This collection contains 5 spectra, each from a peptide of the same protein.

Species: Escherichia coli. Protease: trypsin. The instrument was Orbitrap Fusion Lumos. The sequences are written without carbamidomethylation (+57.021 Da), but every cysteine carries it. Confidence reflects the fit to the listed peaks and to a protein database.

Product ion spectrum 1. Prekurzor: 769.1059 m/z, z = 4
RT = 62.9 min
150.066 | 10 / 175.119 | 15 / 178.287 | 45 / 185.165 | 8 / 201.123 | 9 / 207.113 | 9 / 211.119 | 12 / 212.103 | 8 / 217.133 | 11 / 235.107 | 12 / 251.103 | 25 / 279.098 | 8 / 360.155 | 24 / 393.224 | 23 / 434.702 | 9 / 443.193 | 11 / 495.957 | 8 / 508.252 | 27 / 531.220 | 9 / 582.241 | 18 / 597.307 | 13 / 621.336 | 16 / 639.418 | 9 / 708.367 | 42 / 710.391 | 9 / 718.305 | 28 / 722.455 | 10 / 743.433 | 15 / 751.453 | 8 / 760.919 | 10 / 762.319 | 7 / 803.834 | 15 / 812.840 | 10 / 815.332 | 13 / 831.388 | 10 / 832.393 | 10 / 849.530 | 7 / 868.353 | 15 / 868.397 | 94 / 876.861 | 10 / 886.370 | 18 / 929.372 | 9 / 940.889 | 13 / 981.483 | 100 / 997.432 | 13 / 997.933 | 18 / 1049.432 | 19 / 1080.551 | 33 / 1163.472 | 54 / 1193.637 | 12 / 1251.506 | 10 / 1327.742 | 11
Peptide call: YAEAQHDAYNPFDTEQLVICSLDFAR
Reliability: secure
Fragment annotation:
150.066 | 10 = n/a / 175.119 | 15 = y1 / 178.287 | 45 = n/a / 185.165 | 8 = n/a / 201.123 | 9 = internal SL / 207.113 | 9 = a2 / 211.119 | 12 = n/a / 212.103 | 8 = internal NP / 217.133 | 11 = n/a / 235.107 | 12 = b2 / 251.103 | 25 = n/a / 279.098 | 8 = n/a / 360.155 | 24 = internal PFD / 393.224 | 23 = y3 / 434.702 | 9 = y7++ / 443.193 | 11 = n/a / 495.957 | 8 = n/a / 508.252 | 27 = y4 / 531.220 | 9 = n/a / 582.241 | 18 = b10++ / 597.307 | 13 = n/a / 621.336 | 16 = y5 / 639.418 | 9 = n/a / 708.367 | 42 = y6 / 710.391 | 9 = n/a / 718.305 | 28 = internal PFDTEQ / 722.455 | 10 = n/a / 743.433 | 15 = n/a / 751.453 | 8 = n/a / 760.919 | 10 = n/a / 762.319 | 7 = n/a / 803.834 | 15 = b14-NH3++ / 812.840 | 10 = n/a / 815.332 | 13 = b7 / 831.388 | 10 = n/a / 832.393 | 10 = n/a / 849.530 | 7 = n/a / 868.353 | 15 = b8-H2O / 868.397 | 94 = y7 / 876.861 | 10 = b15++ / 886.370 | 18 = b8 / 929.372 | 9 = n/a / 940.889 | 13 = b16++ / 981.483 | 100 = y8 / 997.432 | 13 = b17++ / 997.933 | 18 = b17++ M+1 / 1049.432 | 19 = b9 / 1080.551 | 33 = y9 / 1163.472 | 54 = b10 / 1193.637 | 12 = y10 / 1251.506 | 10 = n/a / 1327.742 | 11 = n/a

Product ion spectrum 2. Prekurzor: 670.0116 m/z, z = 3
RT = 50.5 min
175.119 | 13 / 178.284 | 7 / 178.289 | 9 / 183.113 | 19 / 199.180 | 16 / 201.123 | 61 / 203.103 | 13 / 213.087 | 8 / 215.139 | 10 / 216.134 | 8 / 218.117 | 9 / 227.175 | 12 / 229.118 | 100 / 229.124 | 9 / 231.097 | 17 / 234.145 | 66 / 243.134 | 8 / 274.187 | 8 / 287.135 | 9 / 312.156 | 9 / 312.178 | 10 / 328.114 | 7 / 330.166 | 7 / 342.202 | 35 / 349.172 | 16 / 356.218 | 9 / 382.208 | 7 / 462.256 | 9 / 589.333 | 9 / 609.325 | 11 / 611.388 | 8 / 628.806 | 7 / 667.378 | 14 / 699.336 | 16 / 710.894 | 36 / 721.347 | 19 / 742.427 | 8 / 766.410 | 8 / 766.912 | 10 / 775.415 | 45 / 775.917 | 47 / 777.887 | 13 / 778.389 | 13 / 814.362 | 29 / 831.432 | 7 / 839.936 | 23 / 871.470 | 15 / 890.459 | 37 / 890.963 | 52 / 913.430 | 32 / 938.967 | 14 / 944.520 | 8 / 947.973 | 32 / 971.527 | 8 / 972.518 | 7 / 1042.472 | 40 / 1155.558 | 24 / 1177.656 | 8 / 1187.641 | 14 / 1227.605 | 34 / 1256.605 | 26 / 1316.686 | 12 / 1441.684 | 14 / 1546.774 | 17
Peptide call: LDTEESGVALREVFLDSK
Reliability: secure
Fragment annotation:
175.119 | 13 = n/a / 178.284 | 7 = n/a / 178.289 | 9 = n/a / 183.113 | 19 = n/a / 199.180 | 16 = n/a / 201.123 | 61 = a2 / 203.103 | 13 = internal TE-CO / 213.087 | 8 = internal TE-H2O / 215.139 | 10 = n/a / 216.134 | 8 = y2-H2O / 218.117 | 9 = n/a / 227.175 | 12 = n/a / 229.118 | 100 = b2 / 229.124 | 9 = n/a / 231.097 | 17 = internal TE / 234.145 | 66 = y2 / 243.134 | 8 = n/a / 274.187 | 8 = n/a / 287.135 | 9 = n/a / 312.156 | 9 = b3-H2O / 312.178 | 10 = n/a / 328.114 | 7 = n/a / 330.166 | 7 = b3 / 342.202 | 35 = n/a / 349.172 | 16 = y3 / 356.218 | 9 = n/a / 382.208 | 7 = n/a / 462.256 | 9 = y4 / 589.333 | 9 = y10++ / 609.325 | 11 = y5 / 611.388 | 8 = n/a / 628.806 | 7 = n/a / 667.378 | 14 = y12++ / 699.336 | 16 = n/a / 710.894 | 36 = y13++ / 721.347 | 19 = n/a / 742.427 | 8 = n/a / 766.410 | 8 = y14-H2O++ / 766.912 | 10 = y14-H2O++ M+1 / 775.415 | 45 = y14++ / 775.917 | 47 = y14++ M+1 / 777.887 | 13 = n/a / 778.389 | 13 = n/a / 814.362 | 29 = n/a / 831.432 | 7 = n/a / 839.936 | 23 = y15++ / 871.470 | 15 = n/a / 890.459 | 37 = y16++ / 890.963 | 52 = y16++ M+1 / 913.430 | 32 = n/a / 938.967 | 14 = y17-H2O++ / 944.520 | 8 = n/a / 947.973 | 32 = y17++ / 971.527 | 8 = n/a / 972.518 | 7 = n/a / 1042.472 | 40 = n/a / 1155.558 | 24 = n/a / 1177.656 | 8 = y10 / 1187.641 | 14 = n/a / 1227.605 | 34 = n/a / 1256.605 | 26 = n/a / 1316.686 | 12 = n/a / 1441.684 | 14 = n/a / 1546.774 | 17 = b14

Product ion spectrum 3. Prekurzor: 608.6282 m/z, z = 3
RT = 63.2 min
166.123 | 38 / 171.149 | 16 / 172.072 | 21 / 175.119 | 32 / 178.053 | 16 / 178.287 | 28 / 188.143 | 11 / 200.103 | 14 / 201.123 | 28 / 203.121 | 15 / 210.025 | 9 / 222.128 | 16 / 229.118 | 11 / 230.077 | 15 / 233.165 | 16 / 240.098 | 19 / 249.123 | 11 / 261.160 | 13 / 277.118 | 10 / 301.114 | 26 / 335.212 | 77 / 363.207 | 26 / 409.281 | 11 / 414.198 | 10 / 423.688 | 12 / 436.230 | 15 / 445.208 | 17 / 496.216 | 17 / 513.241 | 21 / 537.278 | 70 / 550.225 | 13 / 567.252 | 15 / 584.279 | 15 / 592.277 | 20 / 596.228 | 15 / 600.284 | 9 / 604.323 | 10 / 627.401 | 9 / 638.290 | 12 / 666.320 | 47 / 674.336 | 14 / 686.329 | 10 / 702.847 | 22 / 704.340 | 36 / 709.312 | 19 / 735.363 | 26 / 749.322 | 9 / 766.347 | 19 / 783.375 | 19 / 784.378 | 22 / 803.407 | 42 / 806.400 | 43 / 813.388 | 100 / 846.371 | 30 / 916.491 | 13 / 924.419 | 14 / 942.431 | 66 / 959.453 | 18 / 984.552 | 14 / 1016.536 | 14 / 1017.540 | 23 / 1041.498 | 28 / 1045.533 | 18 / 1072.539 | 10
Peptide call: NGNNLAAQVEFETFNR
Reliability: secure
Fragment annotation:
166.123 | 38 = n/a / 171.149 | 16 = n/a / 172.072 | 21 = b2 / 175.119 | 32 = y1 / 178.053 | 16 = n/a / 178.287 | 28 = n/a / 188.143 | 11 = n/a / 200.103 | 14 = n/a / 201.123 | 28 = n/a / 203.121 | 15 = n/a / 210.025 | 9 = n/a / 222.128 | 16 = n/a / 229.118 | 11 = n/a / 230.077 | 15 = n/a / 233.165 | 16 = n/a / 240.098 | 19 = n/a / 249.123 | 11 = n/a / 261.160 | 13 = n/a / 277.118 | 10 = n/a / 301.114 | 26 = n/a / 335.212 | 77 = n/a / 363.207 | 26 = n/a / 409.281 | 11 = n/a / 414.198 | 10 = n/a / 423.688 | 12 = n/a / 436.230 | 15 = y3 / 445.208 | 17 = n/a / 496.216 | 17 = b5-NH3 / 513.241 | 21 = b5 / 537.278 | 70 = y4 / 550.225 | 13 = n/a / 567.252 | 15 = b6-NH3 / 584.279 | 15 = b6 / 592.277 | 20 = n/a / 596.228 | 15 = n/a / 600.284 | 9 = n/a / 604.323 | 10 = n/a / 627.401 | 9 = n/a / 638.290 | 12 = b7-NH3 / 666.320 | 47 = y5 / 674.336 | 14 = n/a / 686.329 | 10 = n/a / 702.847 | 22 = n/a / 704.340 | 36 = n/a / 709.312 | 19 = n/a / 735.363 | 26 = n/a / 749.322 | 9 = n/a / 766.347 | 19 = b8-NH3 / 783.375 | 19 = b8 / 784.378 | 22 = n/a / 803.407 | 42 = n/a / 806.400 | 43 = n/a / 813.388 | 100 = y6 / 846.371 | 30 = n/a / 916.491 | 13 = n/a / 924.419 | 14 = y7-H2O / 942.431 | 66 = y7 / 959.453 | 18 = n/a / 984.552 | 14 = n/a / 1016.536 | 14 = n/a / 1017.540 | 23 = n/a / 1041.498 | 28 = y8 / 1045.533 | 18 = n/a / 1072.539 | 10 = n/a

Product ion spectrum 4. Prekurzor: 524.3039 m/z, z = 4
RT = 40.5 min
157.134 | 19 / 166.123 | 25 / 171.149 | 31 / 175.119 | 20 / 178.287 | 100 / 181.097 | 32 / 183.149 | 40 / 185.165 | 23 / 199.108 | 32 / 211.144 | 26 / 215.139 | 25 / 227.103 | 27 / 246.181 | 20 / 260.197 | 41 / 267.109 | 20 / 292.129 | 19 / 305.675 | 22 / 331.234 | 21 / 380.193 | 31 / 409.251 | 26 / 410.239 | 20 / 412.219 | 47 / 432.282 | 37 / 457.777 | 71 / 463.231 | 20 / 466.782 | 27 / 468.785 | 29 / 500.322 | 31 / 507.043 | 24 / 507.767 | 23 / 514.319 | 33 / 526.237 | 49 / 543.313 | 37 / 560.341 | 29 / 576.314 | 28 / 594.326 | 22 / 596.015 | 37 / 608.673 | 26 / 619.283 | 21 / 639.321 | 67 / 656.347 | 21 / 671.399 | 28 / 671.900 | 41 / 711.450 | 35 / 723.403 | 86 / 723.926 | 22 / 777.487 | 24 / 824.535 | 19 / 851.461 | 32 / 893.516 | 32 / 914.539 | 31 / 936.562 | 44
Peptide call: ELHTIKLPLPTQYQTAIK
Reliability: secure
Fragment annotation:
157.134 | 19 = n/a / 166.123 | 25 = y3++ / 171.149 | 31 = n/a / 175.119 | 20 = n/a / 178.287 | 100 = n/a / 181.097 | 32 = n/a / 183.149 | 40 = n/a / 185.165 | 23 = n/a / 199.108 | 32 = n/a / 211.144 | 26 = n/a / 215.139 | 25 = a2 / 227.103 | 27 = n/a / 246.181 | 20 = n/a / 260.197 | 41 = y2 / 267.109 | 20 = n/a / 292.129 | 19 = n/a / 305.675 | 22 = n/a / 331.234 | 21 = y3 / 380.193 | 31 = b3 / 409.251 | 26 = b7-H2O++ / 410.239 | 20 = n/a / 412.219 | 47 = n/a / 432.282 | 37 = y4 / 457.777 | 71 = b8-H2O++ / 463.231 | 20 = b4-H2O / 466.782 | 27 = b8++ / 468.785 | 29 = n/a / 500.322 | 31 = n/a / 507.043 | 24 = n/a / 507.767 | 23 = n/a / 514.319 | 33 = b9-H2O++ / 526.237 | 49 = n/a / 543.313 | 37 = y5-NH3 / 560.341 | 29 = y5 / 576.314 | 28 = b5-H2O / 594.326 | 22 = b5 / 596.015 | 37 = n/a / 608.673 | 26 = n/a / 619.283 | 21 = n/a / 639.321 | 67 = n/a / 656.347 | 21 = n/a / 671.399 | 28 = n/a / 671.900 | 41 = n/a / 711.450 | 35 = n/a / 723.403 | 86 = y6 / 723.926 | 22 = n/a / 777.487 | 24 = n/a / 824.535 | 19 = n/a / 851.461 | 32 = y7 / 893.516 | 32 = n/a / 914.539 | 31 = b8-H2O / 936.562 | 44 = n/a

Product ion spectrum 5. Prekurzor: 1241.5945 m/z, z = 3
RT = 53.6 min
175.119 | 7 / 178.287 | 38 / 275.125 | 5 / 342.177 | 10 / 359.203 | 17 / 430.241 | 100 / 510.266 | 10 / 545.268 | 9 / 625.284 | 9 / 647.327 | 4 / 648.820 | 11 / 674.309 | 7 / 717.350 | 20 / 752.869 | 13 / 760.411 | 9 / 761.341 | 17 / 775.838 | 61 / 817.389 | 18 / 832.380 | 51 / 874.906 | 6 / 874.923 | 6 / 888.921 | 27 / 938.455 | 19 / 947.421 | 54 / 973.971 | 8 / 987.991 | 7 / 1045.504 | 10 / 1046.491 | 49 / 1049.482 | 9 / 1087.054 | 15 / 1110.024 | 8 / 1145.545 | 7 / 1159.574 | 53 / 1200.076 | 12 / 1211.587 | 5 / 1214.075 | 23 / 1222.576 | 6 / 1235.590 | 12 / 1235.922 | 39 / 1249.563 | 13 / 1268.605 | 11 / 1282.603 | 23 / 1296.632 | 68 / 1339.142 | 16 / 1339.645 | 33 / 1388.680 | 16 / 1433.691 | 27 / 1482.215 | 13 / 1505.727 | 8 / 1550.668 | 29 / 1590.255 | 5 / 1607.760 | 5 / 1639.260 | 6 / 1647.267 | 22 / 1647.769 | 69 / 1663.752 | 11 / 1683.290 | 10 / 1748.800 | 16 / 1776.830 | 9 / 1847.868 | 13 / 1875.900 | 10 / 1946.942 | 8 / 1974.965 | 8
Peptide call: [Gln->pyro-Glu]-QRLEHLCEAEWDLLVVDEAHHLVWSEDAPSR
Reliability: secure
Fragment annotation:
175.119 | 7 = y1 / 178.287 | 38 = n/a / 275.125 | 5 = internal HH / 342.177 | 10 = y3-NH3 / 359.203 | 17 = y3 / 430.241 | 100 = y4 / 510.266 | 10 = b4 / 545.268 | 9 = y5 / 625.284 | 9 = b10++ / 647.327 | 4 = b5 / 648.820 | 11 = y11++ / 674.309 | 7 = y6 / 717.350 | 20 = y12++ / 752.869 | 13 = y13++ / 760.411 | 9 = b6 / 761.341 | 17 = y7 / 775.838 | 61 = b12++ / 817.389 | 18 = y14++ / 832.380 | 51 = b13++ / 874.906 | 6 = y15++ / 874.923 | 6 = n/a / 888.921 | 27 = b14++ / 938.455 | 19 = b15++ / 947.421 | 54 = y8 / 973.971 | 8 = y17++ / 987.991 | 7 = b16++ / 1045.504 | 10 = b17++ / 1046.491 | 49 = y9 / 1049.482 | 9 = b8 / 1087.054 | 15 = y19++ / 1110.024 | 8 = b18++ / 1145.545 | 7 = b19++ / 1159.574 | 53 = y10 / 1200.076 | 12 = n/a / 1211.587 | 5 = n/a / 1214.075 | 23 = b20++ / 1222.576 | 6 = n/a / 1235.590 | 12 = p-H2O+++ / 1235.922 | 39 = p-NH3+++ / 1249.563 | 13 = b10 / 1268.605 | 11 = n/a / 1282.603 | 23 = b21++ / 1296.632 | 68 = y11 / 1339.142 | 16 = b22++ / 1339.645 | 33 = b22++ M+1 / 1388.680 | 16 = b23++ / 1433.691 | 27 = y12 / 1482.215 | 13 = n/a / 1505.727 | 8 = n/a / 1550.668 | 29 = b12 / 1590.255 | 5 = n/a / 1607.760 | 5 = n/a / 1639.260 | 6 = n/a / 1647.267 | 22 = b27++ / 1647.769 | 69 = b27++ M+1 / 1663.752 | 11 = b13 / 1683.290 | 10 = n/a / 1748.800 | 16 = y15 / 1776.830 | 9 = b14 / 1847.868 | 13 = y16 / 1875.900 | 10 = b15 / 1946.942 | 8 = y17 / 1974.965 | 8 = b16

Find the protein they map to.
RNA polymerase-associated protein RapA (rapA, P60241).

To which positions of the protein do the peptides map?
LDTEESGVALREVFLDSK (88-105), YAEAQHDAYNPFDTEQLVICSLDFAR (235-260), QRLEHLCEAEWDLLVVDEAHHLVWSEDAPSR (264-294), ELHTIKLPLPTQYQTAIK (432-449), NGNNLAAQVEFETFNR (848-863).

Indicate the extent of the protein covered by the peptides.
The peptides include 109 of the 968 residues of the protein (11%).